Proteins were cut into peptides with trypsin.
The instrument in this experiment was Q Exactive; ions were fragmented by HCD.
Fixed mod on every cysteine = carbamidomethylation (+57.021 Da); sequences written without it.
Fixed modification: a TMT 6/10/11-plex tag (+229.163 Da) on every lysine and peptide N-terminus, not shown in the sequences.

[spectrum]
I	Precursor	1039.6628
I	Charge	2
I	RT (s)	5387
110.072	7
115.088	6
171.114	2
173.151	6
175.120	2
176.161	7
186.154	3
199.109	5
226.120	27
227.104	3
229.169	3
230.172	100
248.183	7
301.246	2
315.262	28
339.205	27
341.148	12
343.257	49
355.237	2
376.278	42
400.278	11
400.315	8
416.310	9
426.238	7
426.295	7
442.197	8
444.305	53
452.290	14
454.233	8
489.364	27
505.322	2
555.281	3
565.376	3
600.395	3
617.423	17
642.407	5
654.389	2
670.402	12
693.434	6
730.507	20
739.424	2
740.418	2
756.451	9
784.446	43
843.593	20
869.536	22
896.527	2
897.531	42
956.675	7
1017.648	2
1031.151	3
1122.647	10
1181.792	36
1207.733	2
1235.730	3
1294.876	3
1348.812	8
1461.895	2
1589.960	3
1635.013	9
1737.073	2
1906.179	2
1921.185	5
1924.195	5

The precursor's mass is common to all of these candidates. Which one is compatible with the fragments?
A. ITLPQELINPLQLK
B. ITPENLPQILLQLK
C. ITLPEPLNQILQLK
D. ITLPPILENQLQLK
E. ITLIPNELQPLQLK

B

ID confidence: 0.90
Peak labels:
m/z 171.114: int. TP-CO
m/z 199.109: int. TP
m/z 226.120: int. PQ
m/z 227.104: int. PE
m/z 230.172: intact tag
m/z 315.262: a1
m/z 339.205: int. LPQ
m/z 341.148: int. PEN
m/z 343.257: b1
m/z 355.237: int. QIL
m/z 376.278: y1
m/z 416.310: a2
m/z 426.295: b2-H2O
m/z 442.197: int. TPEN
m/z 444.305: b2
m/z 452.290: int. LPQI
m/z 454.233: int. PENL
m/z 489.364: y2
m/z 565.376: int. PQILL
m/z 600.395: y3-NH3
m/z 617.423: y3
m/z 642.407: a4
m/z 670.402: b4
m/z 693.434: int. PQILLQ
m/z 730.507: y4
m/z 756.451: a5
m/z 784.446: b5
m/z 843.593: y5
m/z 869.536: a6
m/z 897.531: b6
m/z 956.675: y6
m/z 1031.151: p-NH3++
m/z 1122.647: b8
m/z 1181.792: y8
m/z 1207.733: a9
m/z 1235.730: b9
m/z 1294.876: y9
m/z 1348.812: b10
m/z 1461.895: b11
m/z 1589.960: b12
m/z 1635.013: y12